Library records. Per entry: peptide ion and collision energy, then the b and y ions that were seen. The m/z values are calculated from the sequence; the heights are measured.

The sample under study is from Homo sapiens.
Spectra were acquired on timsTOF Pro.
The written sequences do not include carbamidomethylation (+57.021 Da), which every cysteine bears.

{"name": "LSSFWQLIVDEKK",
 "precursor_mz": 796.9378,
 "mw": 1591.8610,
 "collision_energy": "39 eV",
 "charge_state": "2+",
 "mz": [275.208, 288.155, 404.250, 435.224, 519.277, 618.346, 621.303, 731.430, 749.362, 844.514, 862.446, 972.572, 975.530, 1074.598, 1158.652, 1189.625, 1305.720, 1318.668, 1392.752, 1479.784],
 "I": [35, 46, 49, 53, 37, 34, 18, 43, 69, 62, 42, 100, 27, 15, 25, 41, 25, 12, 11, 34],
 "label": ["y2", "b3", "y3", "b4", "y4", "y5", "b5", "y6", "b6", "y7", "b7", "y8", "b8", "b9", "y9", "b10", "y10", "b11", "y11", "y12"]}

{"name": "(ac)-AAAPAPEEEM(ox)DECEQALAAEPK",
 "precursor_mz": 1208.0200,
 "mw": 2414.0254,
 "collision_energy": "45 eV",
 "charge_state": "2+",
 "mz": [244.166, 256.129, 353.182, 373.208, 424.219, 444.245, 515.282, 521.272, 628.366, 650.314, 699.404, 779.357, 827.462, 908.400, 956.505, 1055.435, 1170.462, 1360.605, 1636.683],
 "I": [59, 57, 39, 52, 83, 69, 100, 59, 80, 56, 69, 48, 39, 70, 45, 93, 45, 12, 46],
 "label": ["y2", "b3", "b4", "y3", "b5", "y4", "y5", "b6", "y6", "b7", "y7", "b8", "y8", "b9", "y9", "b10", "b11", "y12", "y14"]}

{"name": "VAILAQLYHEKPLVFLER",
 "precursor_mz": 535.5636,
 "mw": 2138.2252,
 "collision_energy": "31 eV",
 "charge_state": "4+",
 "mz": [304.162, 397.281, 417.246, 437.263, 564.314, 634.362, 663.382, 715.893, 772.435, 776.466, 836.464, 871.983, 873.519, 928.525, 1001.614, 1020.586, 1130.657, 1267.716],
 "I": [62, 64, 85, 78, 86, 60, 29, 76, 66, 11, 62, 38, 100, 28, 12, 13, 58, 48],
 "label": ["y2", "b4", "y3", "y7^2", "y4", "y10^2", "y5", "y11^2", "y12^2", "y6", "y13^2", "y14^2", "y7", "y15^2", "y8", "y17^2", "y9", "y10"]}

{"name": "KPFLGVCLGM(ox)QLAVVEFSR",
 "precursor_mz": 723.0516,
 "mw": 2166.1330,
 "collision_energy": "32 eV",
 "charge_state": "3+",
 "mz": [262.151, 319.169, 373.223, 401.718, 409.219, 486.307, 538.262, 543.329, 560.288, 598.311, 624.317, 626.821, 637.330, 642.397, 680.859, 683.363, 716.378, 736.399, 763.379, 765.912, 802.428, 807.436, 897.966, 915.512, 920.520, 953.502, 972.534, 1048.579, 1119.569, 1195.614, 1247.628, 1252.635, 1530.817],
 "I": [28, 36, 25, 59, 41, 18, 74, 21, 64, 61, 69, 75, 74, 68, 29, 71, 100, 97, 19, 36, 34, 95, 19, 42, 36, 51, 86, 19, 47, 24, 24, 29, 8],
 "label": ["y2", "y5^2", "b3", "b7^2", "y3", "b4", "y4", "b5", "b10^2", "y10^2", "b11^2", "y11^2", "y5", "b6", "b12^2", "y12^2", "b13^2", "y6", "y13^2", "b14^2", "b7", "y7", "y16^2", "b8", "y8", "b17^2", "b9", "y9", "b10", "y10", "b11", "y11", "b14"]}

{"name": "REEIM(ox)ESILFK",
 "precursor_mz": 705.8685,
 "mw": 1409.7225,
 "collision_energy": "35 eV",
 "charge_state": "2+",
 "mz": [294.181, 407.265, 415.194, 520.349, 528.278, 607.381, 675.313, 736.424, 804.356, 891.388, 1004.472, 1117.556],
 "I": [42, 30, 100, 41, 20, 57, 69, 41, 50, 38, 53, 22],
 "label": ["y2", "y3", "b3", "y4", "b4", "y5", "b5", "y6", "b6", "b7", "b8", "b9"]}

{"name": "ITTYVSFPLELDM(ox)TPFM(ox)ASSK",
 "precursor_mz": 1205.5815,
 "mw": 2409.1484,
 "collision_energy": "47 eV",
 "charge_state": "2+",
 "mz": [234.145, 321.177, 392.214, 479.250, 539.249, 578.318, 665.350, 686.318, 783.371, 812.419, 884.418, 909.472, 1022.556, 1031.454, 1146.481, 1151.598, 1259.565, 1264.682, 1388.607, 1598.744, 1627.792],
 "I": [100, 97, 22, 43, 50, 51, 44, 20, 78, 51, 32, 30, 23, 9, 55, 27, 23, 12, 18, 10, 40],
 "label": ["y2", "y3", "y4", "b4", "y5", "b5", "b6", "y6", "y7", "b7", "y8", "b8", "b9", "y9", "y10", "b10", "y11", "b11", "y12", "y14", "b14"]}

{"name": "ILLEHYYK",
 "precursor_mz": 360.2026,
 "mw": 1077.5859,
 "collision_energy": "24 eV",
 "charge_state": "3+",
 "mz": [310.176, 473.239, 610.298, 739.341, 852.425],
 "I": [100, 83, 15, 56, 58],
 "label": ["y2", "y3", "y4", "y5", "y6"]}

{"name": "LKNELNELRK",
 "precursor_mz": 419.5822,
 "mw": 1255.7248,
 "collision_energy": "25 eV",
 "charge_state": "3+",
 "mz": [303.214, 356.229, 416.298, 477.766, 485.272, 508.280, 545.341, 572.328, 659.383, 712.399, 772.468, 901.510, 1015.553],
 "I": [50, 50, 58, 50, 29, 100, 76, 61, 97, 19, 54, 47, 68],
 "label": ["y2", "b3", "y3", "b8^2", "b4", "y8^2", "y4", "y9^2", "y5", "b6", "y6", "y7", "y8"]}

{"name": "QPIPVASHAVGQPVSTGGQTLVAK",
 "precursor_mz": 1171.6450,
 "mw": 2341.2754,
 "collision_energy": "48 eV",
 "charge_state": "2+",
 "mz": [430.302, 531.350, 535.324, 773.452, 830.452, 874.499, 901.489, 961.531, 1157.652, 1185.637],
 "I": [16, 21, 100, 35, 70, 73, 98, 16, 65, 97],
 "label": ["y4", "y5", "b5", "y8", "b8", "y9", "b9", "y10", "y12", "b12"]}

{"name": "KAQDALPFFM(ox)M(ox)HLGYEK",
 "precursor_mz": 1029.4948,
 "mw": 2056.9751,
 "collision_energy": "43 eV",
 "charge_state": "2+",
 "mz": [328.198, 439.219, 443.225, 496.240, 514.262, 627.346, 871.467, 1040.454, 1187.522, 1431.644, 1449.665],
 "I": [65, 87, 95, 100, 100, 79, 35, 69, 69, 42, 19],
 "label": ["b3", "y3", "b4", "y4", "b5", "b6", "b8", "y8", "y9", "y11", "b12"]}

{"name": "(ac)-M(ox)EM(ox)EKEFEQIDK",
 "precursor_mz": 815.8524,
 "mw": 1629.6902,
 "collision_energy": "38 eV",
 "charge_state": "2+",
 "mz": [262.140, 319.096, 375.224, 503.282, 595.174, 632.325, 723.269, 779.393, 852.311, 908.436, 999.380, 1036.531, 1256.481, 1369.565],
 "I": [62, 48, 100, 36, 24, 24, 52, 38, 44, 59, 20, 11, 42, 34],
 "label": ["y2", "b2", "y3", "y4", "b4", "y5", "b5", "y6", "b6", "y7", "b7", "y8", "b9", "b10"]}

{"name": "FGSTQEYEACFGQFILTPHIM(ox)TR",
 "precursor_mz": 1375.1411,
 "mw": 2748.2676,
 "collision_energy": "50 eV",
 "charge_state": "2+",
 "mz": [423.202, 770.398, 871.445, 984.530, 1429.762, 1576.830],
 "I": [81, 100, 51, 43, 30, 51],
 "label": ["y3", "y6", "y7", "y8", "y12", "y13"]}